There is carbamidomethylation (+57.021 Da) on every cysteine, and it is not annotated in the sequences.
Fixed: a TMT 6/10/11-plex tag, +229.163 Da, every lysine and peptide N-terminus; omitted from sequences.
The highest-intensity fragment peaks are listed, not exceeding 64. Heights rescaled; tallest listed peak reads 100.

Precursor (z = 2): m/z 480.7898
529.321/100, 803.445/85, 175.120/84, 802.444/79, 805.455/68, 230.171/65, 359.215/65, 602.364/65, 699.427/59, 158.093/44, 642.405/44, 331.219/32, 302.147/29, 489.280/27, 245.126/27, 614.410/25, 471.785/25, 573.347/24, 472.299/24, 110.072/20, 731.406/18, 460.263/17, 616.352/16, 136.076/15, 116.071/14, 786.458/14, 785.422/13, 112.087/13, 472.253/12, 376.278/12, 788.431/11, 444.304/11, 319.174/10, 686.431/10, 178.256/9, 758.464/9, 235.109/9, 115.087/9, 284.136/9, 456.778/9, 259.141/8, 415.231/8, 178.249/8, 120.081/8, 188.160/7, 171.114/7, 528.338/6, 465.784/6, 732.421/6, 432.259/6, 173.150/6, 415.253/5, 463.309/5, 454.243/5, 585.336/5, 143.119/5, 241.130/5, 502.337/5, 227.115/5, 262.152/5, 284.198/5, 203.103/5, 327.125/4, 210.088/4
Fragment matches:
- 112.09: imm. R-NH3
- 143.12: internal IG-CO
- 158.09: y(1)-NH3
- 171.11: internal IG
- 175.12: y(1)
- 230.17: tag ion
- 245.13: y(2)-NH3
- 262.15: y(2)
- 284.20: internal IGL
- 302.15: y(3)-NH3
- 319.17: y(3)
- 331.22: a(1)
- 359.22: b(1)
- 415.23: y(4)-NH3
- 432.26: y(4)
- 444.30: a(2)
- 471.79: parent-H2O++
- 472.25: y(5)-NH3
- 472.30: b(2)
- 489.28: y(5)
- 529.32: b(3)
- 585.34: y(6)-NH3
- 602.36: y(6)
- 614.41: a(4)
- 642.41: b(4)
- 699.43: b(5)
- 758.46: a(6)
- 786.46: b(6)
Leading candidate: EIGLGSR
Estimated probability: 99%
Modifications: only the fixed ones
Error: +5.0 ppm
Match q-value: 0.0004
Organism: Desulfitobacterium hafniense

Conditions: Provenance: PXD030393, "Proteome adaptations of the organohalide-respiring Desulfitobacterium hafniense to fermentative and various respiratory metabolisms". Source organism: Desulfitobacterium hafniense DCB-2. Conditions of this sample: strain: DCB-2; material: cells; extract: OFF-Gel peptide fraction; fraction: 04. Enzyme: trypsin. Spectra were recorded on Orbitrap Fusion Lumos using HCD fragmentation.